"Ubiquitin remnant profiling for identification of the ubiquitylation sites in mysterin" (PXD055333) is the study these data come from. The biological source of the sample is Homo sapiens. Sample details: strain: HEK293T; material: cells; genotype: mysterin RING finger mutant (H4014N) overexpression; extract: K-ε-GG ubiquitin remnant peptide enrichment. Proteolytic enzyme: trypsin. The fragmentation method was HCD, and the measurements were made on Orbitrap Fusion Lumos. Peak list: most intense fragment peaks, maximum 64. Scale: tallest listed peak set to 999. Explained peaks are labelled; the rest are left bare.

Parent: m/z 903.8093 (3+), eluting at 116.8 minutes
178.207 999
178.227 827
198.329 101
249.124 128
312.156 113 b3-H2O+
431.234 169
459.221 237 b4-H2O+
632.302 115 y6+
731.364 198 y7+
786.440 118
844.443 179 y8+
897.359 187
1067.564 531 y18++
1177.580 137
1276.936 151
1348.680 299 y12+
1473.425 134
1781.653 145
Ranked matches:
1. EVTFVPGLYK(gg)IFDEILVNAADNK - 60%
2. something unlisted - 40%
Neutral mass: 2708.406 Da